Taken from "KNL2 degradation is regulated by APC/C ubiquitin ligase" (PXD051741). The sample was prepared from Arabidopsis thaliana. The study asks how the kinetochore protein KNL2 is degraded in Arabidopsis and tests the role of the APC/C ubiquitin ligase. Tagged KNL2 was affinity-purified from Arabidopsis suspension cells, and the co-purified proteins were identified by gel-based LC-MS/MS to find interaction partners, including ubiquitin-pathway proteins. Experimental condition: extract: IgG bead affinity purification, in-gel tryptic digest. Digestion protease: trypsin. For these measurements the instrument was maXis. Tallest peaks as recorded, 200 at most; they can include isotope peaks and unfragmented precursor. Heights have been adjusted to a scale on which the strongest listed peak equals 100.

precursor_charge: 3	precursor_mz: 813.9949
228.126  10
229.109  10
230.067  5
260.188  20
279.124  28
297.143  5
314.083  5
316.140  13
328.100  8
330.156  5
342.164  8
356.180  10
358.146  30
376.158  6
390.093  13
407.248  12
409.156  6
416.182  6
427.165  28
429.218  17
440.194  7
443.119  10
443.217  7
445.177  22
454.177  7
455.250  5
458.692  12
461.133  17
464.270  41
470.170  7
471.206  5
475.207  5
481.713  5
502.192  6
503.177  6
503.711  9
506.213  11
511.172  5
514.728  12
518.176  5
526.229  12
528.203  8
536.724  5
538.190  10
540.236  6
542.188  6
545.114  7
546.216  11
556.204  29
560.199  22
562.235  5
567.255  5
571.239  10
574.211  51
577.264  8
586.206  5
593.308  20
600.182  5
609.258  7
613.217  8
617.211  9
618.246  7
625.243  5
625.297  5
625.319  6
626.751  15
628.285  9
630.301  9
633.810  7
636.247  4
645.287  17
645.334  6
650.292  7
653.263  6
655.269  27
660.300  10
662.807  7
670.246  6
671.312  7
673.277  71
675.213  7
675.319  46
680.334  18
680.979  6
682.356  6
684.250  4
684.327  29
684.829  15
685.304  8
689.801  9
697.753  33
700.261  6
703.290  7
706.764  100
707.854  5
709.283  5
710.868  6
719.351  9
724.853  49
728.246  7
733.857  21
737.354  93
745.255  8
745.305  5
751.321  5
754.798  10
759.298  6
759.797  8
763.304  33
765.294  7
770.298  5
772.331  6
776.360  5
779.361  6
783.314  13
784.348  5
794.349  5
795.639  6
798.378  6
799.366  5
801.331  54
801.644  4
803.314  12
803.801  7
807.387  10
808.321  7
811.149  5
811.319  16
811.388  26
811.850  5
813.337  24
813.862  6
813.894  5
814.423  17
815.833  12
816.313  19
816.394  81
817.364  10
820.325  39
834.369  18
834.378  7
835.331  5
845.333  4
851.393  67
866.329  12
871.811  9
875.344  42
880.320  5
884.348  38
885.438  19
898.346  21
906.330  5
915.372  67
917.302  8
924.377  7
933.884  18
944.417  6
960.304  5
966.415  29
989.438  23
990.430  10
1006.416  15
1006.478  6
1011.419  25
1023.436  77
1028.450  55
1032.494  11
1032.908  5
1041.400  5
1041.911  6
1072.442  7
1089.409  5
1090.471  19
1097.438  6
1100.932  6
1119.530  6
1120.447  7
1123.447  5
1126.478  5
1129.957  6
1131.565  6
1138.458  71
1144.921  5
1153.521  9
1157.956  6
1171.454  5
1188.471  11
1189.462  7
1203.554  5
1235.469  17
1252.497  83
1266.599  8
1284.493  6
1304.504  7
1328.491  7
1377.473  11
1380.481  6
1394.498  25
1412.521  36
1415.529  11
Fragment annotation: nothing assigned
Peptide matches: not identified
Measured neutral mass: 2438.963 Da